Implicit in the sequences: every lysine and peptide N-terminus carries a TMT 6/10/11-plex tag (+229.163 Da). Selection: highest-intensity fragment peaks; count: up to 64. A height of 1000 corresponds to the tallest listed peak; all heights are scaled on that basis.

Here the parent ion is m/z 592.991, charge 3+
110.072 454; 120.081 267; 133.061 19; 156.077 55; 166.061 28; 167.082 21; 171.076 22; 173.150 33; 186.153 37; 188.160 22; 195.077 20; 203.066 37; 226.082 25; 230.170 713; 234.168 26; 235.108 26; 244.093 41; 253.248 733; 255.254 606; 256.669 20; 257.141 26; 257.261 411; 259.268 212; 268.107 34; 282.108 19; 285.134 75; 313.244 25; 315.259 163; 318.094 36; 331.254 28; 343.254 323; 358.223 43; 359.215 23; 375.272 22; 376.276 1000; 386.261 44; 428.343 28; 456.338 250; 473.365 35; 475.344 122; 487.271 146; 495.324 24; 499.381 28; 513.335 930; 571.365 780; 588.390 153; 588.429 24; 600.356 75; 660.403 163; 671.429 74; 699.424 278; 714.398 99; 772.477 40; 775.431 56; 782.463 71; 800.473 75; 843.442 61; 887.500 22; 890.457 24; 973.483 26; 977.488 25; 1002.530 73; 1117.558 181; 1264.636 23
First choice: LLDQTSDDFHK
Estimated confidence: 0.99
Alternative assignments: none close
Modified residues: only the fixed ones
Elemental formula: C73[13C]8H127N17[15N]2O25
Bond coverage: 10 of 10
Protein's organism: Pisum sativum
Neutral mass: 1775.951 Da
Ion assignments: 110.072 = Imm-H; 120.081 = Imm-F; 203.066 = SD internal; 230.170 = tag ion; 244.093 = DQ internal; 257.141 = FH-CO internal; 285.134 = FH internal; 315.259 = a1; 318.094 = SDD internal; 343.254 = b1; 376.276 = y1; 428.343 = a2; 456.338 = b2; 495.324 = y2-H2O; 513.335 = y2; 571.365 = b3; 660.403 = y3; 671.429 = a4; 699.424 = b4; 772.477 = a5; 775.431 = y4; 782.463 = b5-H2O; 800.473 = b5; 887.500 = b6; 890.457 = y5; 977.488 = y6; 1002.530 = b7; 1117.558 = b8; 1264.636 = b9
Another precursor seems to contribute: QEINEENVIVK (3+, m/z 591.68): 475.344 = y2; 487.271 = b2; 588.429 = y3; 600.356 = b3; 714.398 = b4; 843.442 = b5

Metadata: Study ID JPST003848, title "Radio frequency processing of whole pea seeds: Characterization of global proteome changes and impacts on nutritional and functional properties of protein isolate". The sample was obtained from Lathyrus oleraceus subsp. oleraceus. Sample conditions: material: seed protein isolate. The peptides come from proteins digested with trypsin. For these measurements the instrument was Q Exactive.